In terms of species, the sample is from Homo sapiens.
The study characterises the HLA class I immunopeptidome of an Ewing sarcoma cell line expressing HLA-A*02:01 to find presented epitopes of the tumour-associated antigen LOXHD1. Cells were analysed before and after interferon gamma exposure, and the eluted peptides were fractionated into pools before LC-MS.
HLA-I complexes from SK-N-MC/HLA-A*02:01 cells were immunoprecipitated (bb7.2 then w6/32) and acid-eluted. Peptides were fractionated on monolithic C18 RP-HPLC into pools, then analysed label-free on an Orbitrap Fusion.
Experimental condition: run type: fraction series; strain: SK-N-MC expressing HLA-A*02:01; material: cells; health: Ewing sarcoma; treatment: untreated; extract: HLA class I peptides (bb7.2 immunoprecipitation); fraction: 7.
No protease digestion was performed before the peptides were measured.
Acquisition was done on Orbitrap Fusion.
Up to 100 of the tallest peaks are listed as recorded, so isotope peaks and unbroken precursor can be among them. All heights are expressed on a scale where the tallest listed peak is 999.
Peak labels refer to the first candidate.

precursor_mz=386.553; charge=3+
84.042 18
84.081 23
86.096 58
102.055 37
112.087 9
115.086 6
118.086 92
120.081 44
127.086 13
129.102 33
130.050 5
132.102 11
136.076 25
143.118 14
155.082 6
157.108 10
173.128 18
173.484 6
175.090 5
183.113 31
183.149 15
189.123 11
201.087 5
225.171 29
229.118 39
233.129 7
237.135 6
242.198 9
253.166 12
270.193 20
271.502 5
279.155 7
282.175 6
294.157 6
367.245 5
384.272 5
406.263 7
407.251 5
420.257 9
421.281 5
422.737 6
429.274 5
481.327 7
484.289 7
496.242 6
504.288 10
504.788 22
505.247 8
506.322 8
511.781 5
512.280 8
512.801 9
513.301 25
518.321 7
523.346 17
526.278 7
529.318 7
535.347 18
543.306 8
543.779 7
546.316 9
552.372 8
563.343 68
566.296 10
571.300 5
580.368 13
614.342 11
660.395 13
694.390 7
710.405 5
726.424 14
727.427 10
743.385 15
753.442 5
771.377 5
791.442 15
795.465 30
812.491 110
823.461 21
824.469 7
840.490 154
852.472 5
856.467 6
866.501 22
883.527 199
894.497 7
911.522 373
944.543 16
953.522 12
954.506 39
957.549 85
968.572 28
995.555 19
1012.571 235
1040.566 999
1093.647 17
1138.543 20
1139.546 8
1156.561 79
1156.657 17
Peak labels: 118.086 -> y1; 270.193 -> b2; 367.245 -> b3; 523.346 -> b4; 580.368 -> b5; 840.490 -> b7; 911.522 -> b8; 1040.566 -> b9; 229.118 -> y2-H2O; 253.166 -> b2-NH3; 127.086 -> b2-NH3++; 506.322 -> b4-NH3; 563.343 -> b5-NH3; 282.175 -> b5-NH3++; 660.395 -> b6-NH3; 823.461 -> b7-NH3; 894.497 -> b8-NH3; 511.781 -> b9-H2O++; 242.198 -> a2; 552.372 -> a5; 812.491 -> a7; 883.527 -> a8; 1012.571 -> a9; 155.082 -> int GP; 201.087 -> int AE; 571.300 -> int PRGPY; 86.096 -> imm L/I; 102.055 -> imm E; 112.087 -> imm R-NH3; 136.076 -> imm Y; 824.469 -> b7-NH3 isotope
Candidate: RIPRGPYAEV [0.99]
Modifications: none; Molecular formula: C52H84N16O14; Theoretical neutral mass: 1156.6353 Da; Explained intensity: 72%; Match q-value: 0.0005; Protein: Neuron navigator 1 (NAV1, Q8NEY1); Measured neutral mass: 1156.637 Da